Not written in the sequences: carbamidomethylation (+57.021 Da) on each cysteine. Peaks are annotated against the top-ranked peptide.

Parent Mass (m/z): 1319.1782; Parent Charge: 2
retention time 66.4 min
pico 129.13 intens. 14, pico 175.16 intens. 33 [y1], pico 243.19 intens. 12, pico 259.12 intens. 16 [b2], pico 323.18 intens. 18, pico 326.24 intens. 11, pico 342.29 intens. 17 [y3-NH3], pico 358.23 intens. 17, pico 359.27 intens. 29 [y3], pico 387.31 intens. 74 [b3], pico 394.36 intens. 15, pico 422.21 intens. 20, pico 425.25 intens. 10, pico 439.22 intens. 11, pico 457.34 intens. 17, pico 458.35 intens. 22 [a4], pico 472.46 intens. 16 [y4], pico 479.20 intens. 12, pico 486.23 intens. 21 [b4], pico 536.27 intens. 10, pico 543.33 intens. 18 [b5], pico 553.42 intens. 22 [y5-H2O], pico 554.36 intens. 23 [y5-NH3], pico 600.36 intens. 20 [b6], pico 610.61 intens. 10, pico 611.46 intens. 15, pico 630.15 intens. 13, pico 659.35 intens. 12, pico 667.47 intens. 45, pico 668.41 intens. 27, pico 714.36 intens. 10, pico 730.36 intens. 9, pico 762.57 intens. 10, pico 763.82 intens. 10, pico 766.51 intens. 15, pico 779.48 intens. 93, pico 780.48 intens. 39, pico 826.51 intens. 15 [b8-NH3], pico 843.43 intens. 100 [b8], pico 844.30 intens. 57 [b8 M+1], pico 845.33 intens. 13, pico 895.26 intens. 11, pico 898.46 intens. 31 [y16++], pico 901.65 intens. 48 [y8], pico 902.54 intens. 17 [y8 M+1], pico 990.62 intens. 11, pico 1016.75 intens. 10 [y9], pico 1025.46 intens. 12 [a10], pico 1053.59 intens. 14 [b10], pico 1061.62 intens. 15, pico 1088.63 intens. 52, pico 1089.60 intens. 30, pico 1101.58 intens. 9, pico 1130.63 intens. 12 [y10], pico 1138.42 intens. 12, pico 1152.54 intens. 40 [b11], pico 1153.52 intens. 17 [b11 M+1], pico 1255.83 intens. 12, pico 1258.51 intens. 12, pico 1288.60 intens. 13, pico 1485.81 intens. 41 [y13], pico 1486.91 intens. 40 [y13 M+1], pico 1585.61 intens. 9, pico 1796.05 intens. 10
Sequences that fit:
  [-17.0265]-QM[+15.9949]QVGGKDPLVPEENDKTTVIALR | 99%
Modified residues: cyclisation to pyroglutamate on the N-terminus and oxidation on M2
Chemical formula: C113H189N31O39S
Mass error: -2.3 ppm
Measured neutral mass: 2636.342 Da

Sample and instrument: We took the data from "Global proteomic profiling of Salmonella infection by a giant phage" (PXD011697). Experimental condition: organism: Salmonella enterica serovar Typhimurium; material: cells; medium: M9CA medium with glucose. The proteins had been digested by trypsin. Note that the instrument was Orbitrap Fusion Lumos. Fragments were measured at unit resolution, so match them within 0.5 m/z.